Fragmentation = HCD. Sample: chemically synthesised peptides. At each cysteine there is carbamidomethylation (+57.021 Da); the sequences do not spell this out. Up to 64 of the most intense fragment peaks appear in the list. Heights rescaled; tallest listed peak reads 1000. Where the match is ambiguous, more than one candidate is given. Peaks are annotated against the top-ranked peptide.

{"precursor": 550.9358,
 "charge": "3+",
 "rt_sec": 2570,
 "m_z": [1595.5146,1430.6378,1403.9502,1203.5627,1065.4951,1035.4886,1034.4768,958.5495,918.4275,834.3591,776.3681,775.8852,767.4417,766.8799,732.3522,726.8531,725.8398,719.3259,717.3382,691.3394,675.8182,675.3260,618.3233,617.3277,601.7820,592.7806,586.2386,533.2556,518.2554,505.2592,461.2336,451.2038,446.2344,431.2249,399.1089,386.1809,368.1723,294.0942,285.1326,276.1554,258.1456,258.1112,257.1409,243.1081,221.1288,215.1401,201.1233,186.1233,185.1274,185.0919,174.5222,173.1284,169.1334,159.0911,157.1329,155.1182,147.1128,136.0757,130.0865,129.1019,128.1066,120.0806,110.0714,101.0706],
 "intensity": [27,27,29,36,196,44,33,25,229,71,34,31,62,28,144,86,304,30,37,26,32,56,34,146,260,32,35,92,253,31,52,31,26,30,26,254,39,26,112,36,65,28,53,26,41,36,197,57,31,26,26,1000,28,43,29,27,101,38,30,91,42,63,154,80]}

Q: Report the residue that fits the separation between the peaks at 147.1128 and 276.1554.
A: The residue mass of glutamate (E) is 129.0426, which matches the gap of 129.0426.

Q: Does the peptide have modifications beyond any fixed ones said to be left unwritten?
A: No, none.

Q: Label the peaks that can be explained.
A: 101.07 -> immonium Q; 110.07 -> immonium H; 120.08 -> immonium F; 129.10 -> y(1)-H2O+; 130.09 -> y(1)-NH3+; 147.11 -> y(1)+; 159.09 -> immonium W; 173.13 -> a(2)+; 201.12 -> b(2)+; 243.11 -> int GGQ; 257.14 -> int FH-CO; 258.15 -> y(2)-H2O+; 276.16 -> y(2)+; 285.13 -> int FH; 368.17 -> int TFH-H2O; 386.18 -> int TFH; 431.22 -> b(4)-H2O+; 451.20 -> y(8)-NH3++; 461.23 -> y(4)+; 518.26 -> y(5)+; 533.26 -> y(9)++; 586.24 -> int HFWD; 592.78 -> y(10)-H2O++; 601.78 -> y(10)++; 617.33 -> y(6)+; 675.33 -> y(11)++; 717.34 -> y(12)-NH3++; 725.84 -> y(12)++; 732.35 -> y(7)+; 918.43 -> y(8)+; 1034.48 -> b(8)+; 1065.50 -> y(9)+

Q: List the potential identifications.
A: TVTFHFWDVGGQEK - 99%